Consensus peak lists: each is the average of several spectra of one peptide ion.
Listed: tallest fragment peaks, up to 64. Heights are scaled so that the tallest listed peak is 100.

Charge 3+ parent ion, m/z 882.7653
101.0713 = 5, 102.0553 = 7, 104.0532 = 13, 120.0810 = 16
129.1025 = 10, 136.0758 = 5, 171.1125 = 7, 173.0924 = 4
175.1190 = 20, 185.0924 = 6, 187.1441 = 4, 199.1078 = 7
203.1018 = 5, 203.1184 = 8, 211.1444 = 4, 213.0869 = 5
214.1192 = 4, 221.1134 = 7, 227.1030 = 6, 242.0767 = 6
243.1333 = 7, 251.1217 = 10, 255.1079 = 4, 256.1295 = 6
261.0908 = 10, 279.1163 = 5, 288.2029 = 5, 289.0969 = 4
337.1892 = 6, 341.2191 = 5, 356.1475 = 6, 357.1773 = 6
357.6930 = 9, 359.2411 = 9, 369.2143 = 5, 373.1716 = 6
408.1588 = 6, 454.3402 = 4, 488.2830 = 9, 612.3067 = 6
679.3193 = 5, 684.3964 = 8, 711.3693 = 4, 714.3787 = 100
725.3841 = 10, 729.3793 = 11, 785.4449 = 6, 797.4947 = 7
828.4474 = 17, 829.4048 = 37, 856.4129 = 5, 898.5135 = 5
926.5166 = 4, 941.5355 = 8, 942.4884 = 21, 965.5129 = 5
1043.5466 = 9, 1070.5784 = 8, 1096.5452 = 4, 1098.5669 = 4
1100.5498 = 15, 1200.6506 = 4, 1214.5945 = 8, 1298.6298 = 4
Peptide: TDLDKLVIE[+43.9898]METNGTIDPEEAIR - about even, 50%; TDLDKLVIEME[+43.9898]TNGTIDPEEAIR - about even, 50%
Protein: DNA-directed RNA polymerase subunit alpha (rpoA, P0A7Z4)
Matched peaks, taking the likeliest candidate:
101.0713 = 5 (?), 102.0553 = 7 (Imm-E), 104.0532 = 13 (Imm-M), 120.0810 = 16 (?)
129.1025 = 10 (?), 136.0758 = 5 (?), 171.1125 = 7 (?), 173.0924 = 4 (?)
175.1190 = 20 (y1), 185.0924 = 6 (DP-CO internal), 187.1441 = 4 (?), 199.1078 = 7 (PE-CO internal)
203.1018 = 5 (?), 203.1184 = 8 (?), 211.1444 = 4 (?), 213.0869 = 5 (DP internal)
214.1192 = 4 (?), 221.1134 = 7 (?), 227.1030 = 6 (PE internal), 242.0767 = 6 (?)
243.1333 = 7 (?), 251.1217 = 10 (?), 255.1079 = 4 (?), 256.1295 = 6 (?)
261.0908 = 10 (ME internal), 279.1163 = 5 (?), 288.2029 = 5 (y2), 289.0969 = 4 (?)
337.1892 = 6 (?), 341.2191 = 5 (?), 356.1475 = 6 (PEE internal), 357.1773 = 6 (?)
357.6930 = 9 (y6 2+), 359.2411 = 9 (y3), 369.2143 = 5 (?), 373.1716 = 6 (?)
408.1588 = 6 (?), 454.3402 = 4 (KLVI internal), 488.2830 = 9 (y4), 612.3067 = 6 (?)
679.3193 = 5 (?), 684.3964 = 8 (?), 711.3693 = 4 (?), 714.3787 = 100 (y6)
725.3841 = 10 (?), 729.3793 = 11 (?), 785.4449 = 6 (b7), 797.4947 = 7 (?)
828.4474 = 17 (?), 829.4048 = 37 (y7), 856.4129 = 5 (?), 898.5135 = 5 (?)
926.5166 = 4 (?), 941.5355 = 8 (?), 942.4884 = 21 (y8), 965.5129 = 5 (?)
1043.5466 = 9 (y9), 1070.5784 = 8 (?), 1096.5452 = 4 (?), 1098.5669 = 4 (?)
1100.5498 = 15 (y10), 1200.6506 = 4 (?), 1214.5945 = 8 (y11), 1298.6298 = 4 (y12-NH3)

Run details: Source species: Escherichia coli. These are HCD spectra.